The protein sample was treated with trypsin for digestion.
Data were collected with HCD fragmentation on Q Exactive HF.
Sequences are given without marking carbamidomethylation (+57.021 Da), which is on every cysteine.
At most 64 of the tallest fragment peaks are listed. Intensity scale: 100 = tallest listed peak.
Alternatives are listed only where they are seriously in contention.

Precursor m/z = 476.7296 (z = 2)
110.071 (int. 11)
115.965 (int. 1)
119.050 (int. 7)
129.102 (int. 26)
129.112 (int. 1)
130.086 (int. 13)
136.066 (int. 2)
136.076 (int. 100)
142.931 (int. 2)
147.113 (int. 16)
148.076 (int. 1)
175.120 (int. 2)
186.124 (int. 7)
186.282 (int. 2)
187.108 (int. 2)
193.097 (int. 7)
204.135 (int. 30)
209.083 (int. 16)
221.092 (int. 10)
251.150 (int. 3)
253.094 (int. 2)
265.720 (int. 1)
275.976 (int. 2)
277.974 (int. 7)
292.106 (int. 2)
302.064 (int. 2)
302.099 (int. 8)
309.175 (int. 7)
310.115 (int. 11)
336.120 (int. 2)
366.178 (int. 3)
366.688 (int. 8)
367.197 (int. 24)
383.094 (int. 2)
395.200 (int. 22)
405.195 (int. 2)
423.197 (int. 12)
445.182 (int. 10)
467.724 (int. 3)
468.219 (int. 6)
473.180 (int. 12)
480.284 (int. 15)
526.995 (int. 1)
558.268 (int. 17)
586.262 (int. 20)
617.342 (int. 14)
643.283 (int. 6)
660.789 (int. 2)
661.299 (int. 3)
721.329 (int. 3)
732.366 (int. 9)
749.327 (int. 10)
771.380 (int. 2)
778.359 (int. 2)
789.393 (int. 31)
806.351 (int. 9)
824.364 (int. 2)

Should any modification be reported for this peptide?
No modification to report.

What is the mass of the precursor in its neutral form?
Applying (m/z − 1.00728) × 2 yields 951.445 Da.

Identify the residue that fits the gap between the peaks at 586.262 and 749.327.
Observed difference: 163.065. Matching residue: tyrosine (Y). Residue mass: 163.063.

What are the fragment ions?
Imm-Y	136.08
y7	789.39
y2	204.14
y1-H2O	129.10
y3	367.20
y7 2+	395.20
b5	586.26
a5	558.27
y1	147.11
y4	480.28
y5	617.34
y1-NH3	130.09
int. GDHL	423.20
b4	473.18
int. GDH	310.12
Imm-H	110.07
a4	445.18
b6	749.33
b2	221.09
y6	732.37
b7	806.35
y6 2+	366.69
y2-H2O	186.12
a2	193.10
y5 2+	309.18
p-NH3 2+	468.22
int. DHL	366.18
int. HL	251.15
p-H2O 2+	467.72
a6	721.33
y2-NH3	187.11
a7	778.36
int. DH	253.09
b3	336.12
y7-H2O	771.38

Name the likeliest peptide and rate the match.
YGDHLYGK (almost certain)

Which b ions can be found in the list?
b2, b3, b4, b5, b6 and b7.